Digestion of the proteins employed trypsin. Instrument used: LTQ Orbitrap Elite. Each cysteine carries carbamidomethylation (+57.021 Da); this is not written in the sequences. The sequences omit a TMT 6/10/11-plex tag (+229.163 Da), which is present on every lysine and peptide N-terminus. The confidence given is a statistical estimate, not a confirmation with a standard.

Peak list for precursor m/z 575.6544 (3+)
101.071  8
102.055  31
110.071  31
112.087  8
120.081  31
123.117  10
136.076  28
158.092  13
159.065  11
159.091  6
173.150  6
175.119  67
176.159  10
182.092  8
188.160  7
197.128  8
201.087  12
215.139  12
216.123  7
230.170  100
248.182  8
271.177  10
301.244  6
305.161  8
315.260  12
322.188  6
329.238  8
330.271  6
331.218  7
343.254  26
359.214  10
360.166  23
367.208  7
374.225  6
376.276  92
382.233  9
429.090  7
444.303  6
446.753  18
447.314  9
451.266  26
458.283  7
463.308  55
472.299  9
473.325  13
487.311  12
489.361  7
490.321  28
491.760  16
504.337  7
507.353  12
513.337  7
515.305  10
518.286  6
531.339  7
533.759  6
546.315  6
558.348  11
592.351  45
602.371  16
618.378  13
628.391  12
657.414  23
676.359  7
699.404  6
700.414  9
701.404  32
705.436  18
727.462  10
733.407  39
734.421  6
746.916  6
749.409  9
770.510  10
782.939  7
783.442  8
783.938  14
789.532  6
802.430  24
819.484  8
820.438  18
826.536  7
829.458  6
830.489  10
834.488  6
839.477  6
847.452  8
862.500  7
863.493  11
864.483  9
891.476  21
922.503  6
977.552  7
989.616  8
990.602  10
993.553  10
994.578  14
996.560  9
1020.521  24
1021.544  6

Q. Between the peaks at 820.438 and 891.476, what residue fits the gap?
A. The match is alanine (A): gap 71.038, residue mass 71.037.

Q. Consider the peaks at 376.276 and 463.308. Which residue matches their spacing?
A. Between the peaks lies a gap of 87.032, matching serine (S), for which the residue mass is 87.032.

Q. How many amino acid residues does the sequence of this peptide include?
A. 11 residues.

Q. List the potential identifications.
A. IFQDSAELESK, confident

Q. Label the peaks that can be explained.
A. 101.071 = Q immonium, 102.055 = E immonium, 120.081 = F immonium, 230.170 = cleaved tag, 315.260 = a1+, 343.254 = b1+, 376.276 = y1+, 463.308 = y2+, 490.321 = b2+, 592.351 = y3+, 618.378 = b3+, 705.436 = y4+, 733.407 = b4+, 802.430 = b5-H2O+, 820.438 = b5+, 891.476 = b6+, 1020.521 = b7+